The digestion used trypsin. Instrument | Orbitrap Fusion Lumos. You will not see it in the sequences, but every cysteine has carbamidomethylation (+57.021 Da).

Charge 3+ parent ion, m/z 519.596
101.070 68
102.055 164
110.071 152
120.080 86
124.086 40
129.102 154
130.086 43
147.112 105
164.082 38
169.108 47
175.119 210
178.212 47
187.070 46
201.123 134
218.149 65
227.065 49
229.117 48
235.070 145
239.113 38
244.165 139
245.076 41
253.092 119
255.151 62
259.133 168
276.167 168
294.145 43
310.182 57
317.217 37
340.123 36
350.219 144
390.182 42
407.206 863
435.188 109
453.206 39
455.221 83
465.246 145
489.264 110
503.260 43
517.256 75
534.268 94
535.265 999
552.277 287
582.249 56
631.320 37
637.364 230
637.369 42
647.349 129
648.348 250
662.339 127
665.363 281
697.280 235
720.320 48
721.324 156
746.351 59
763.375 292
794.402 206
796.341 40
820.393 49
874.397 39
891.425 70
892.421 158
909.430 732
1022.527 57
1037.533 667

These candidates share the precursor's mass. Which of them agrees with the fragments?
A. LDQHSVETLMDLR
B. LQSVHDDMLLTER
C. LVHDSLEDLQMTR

C fits best.

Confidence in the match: 99%
Ion assignments: y4 (535.265) | y3 (407.206) | b8 (909.430) | y6 (763.375) | b5 (552.277) | b6 (665.363) | y5 (648.348) | y1 (175.119) | b7 (794.402) | y4-H2O^2+ (259.133) | y2 (276.167) | immonium E (102.055) | y7 (892.421) | immonium H (110.071) | b4 (465.246) | b3 (350.219) | internal SL (201.123) | b6-H2O (647.349) | internal HD (253.092) | b5-H2O (534.268) | b8^2+ (455.221) | y4-H2O (517.256) | b8-H2O (891.425) | immonium Q (101.070) | y6-NH3 (746.351) | b9 (1022.527) | internal ED-H2O (227.065) | internal DL (229.117) | y8^2+ (503.260) | y3-NH3 (390.182) | a6 (637.369) | internal ED (245.076) | y7-H2O (874.397) | internal HDSL (453.206) | y5-NH3 (631.320) | internal HDS (340.123)